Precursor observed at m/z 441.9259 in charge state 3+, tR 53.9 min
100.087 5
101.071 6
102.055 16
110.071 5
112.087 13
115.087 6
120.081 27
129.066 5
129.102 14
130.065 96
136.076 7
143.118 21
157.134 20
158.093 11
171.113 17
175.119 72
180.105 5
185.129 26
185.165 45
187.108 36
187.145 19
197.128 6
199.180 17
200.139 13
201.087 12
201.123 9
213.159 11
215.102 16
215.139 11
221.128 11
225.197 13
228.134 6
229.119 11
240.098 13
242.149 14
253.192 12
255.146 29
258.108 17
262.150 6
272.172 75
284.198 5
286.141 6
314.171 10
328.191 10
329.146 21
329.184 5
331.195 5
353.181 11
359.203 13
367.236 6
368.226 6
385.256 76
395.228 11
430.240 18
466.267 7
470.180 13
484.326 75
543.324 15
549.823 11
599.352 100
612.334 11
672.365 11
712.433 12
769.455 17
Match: LAEQLGLDVLPR
P(correct): 99%
Runners-up: none
Modified residues: none
Theoretical neutral mass: 1322.7558 Da
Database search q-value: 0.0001
Organism: Frankia alni
Measured neutral mass: 1322.756 Da
Matched peaks: 175.12 is y1 +R, 272.17 is y2 +P, 385.26 is y3 +L, 484.33 is y4 +V, 599.35 is y5 +D, 712.43 is y6 +L, 769.46 is y7 +G, 185.13 is b2 +LA, 314.17 is b3 +E, 612.33 is b6 +QLG, 158.09 is y1-NH3, 255.15 is y2-NH3, 368.23 is y3-NH3, 157.13 is a2, 143.12 is int. LG-CO, 171.11 is int. LG, 185.17 is int. VL-CO, 187.11 is int. DV-CO, 201.09 is int. AE, 201.12 is int. LD-CO, 213.16 is int. VL, 215.10 is int. DV, 229.12 is int. LD, 240.10 is int. EQ-H2O, 242.15 is int. QL, 258.11 is int. EQ, 284.20 is int. LGL, 286.14 is int. GLD, 329.15 is int. AEQ, 101.07 is Q immonium, 102.06 is E immonium, 112.09 is R-NH3 immonium
Looks chimeric with: NLVAAALEIAPSR (3+, m/z 442.26): 228.13 is b2, 262.15 is y2, 359.20 is y3, 430.24 is y4, 543.32 is y5, 672.37 is y6

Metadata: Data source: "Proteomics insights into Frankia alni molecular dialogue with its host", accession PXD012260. The biological source of the sample is Frankia alni ACN14a. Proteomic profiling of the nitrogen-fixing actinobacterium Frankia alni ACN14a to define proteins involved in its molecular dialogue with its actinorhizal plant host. Experimental condition: strain: ACN14a. Proteins were digested with trypsin. Recorded on Q Exactive.